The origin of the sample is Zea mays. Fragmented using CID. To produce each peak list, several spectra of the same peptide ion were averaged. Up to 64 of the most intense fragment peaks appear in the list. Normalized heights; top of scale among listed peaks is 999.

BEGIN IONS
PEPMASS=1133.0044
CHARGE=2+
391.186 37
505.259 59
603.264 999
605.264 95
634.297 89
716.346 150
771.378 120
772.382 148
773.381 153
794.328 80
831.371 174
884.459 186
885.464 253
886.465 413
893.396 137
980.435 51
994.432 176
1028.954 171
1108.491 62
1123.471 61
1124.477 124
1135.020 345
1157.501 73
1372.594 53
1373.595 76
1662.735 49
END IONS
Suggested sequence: LEYVEC[+57.0215]VSQYYDIPDSER (prob. 99%)
Elemental formula: C99H145N23O36S; Monoisotopic mass: 2263.9943 Da; Share of listed intensity explained: 55%; Bonds covered: 11 of 17; Order not shown by the fragments: L1-V4, P14-D15, S16-R18
Fragment matches: y3 = 391.186; y5 = 603.264; y6 = 716.346; y7 = 831.371; y8 = 994.432; y9 = 1157.501; y11 = 1372.594; b4 = 505.259; b5 = 634.297; b6 = 794.328; b7 = 893.396; b8 = 980.435; b9 = 1108.491; b13 = 1662.735; precursor-NH3++ = 1124.477; y11 13C = 1373.595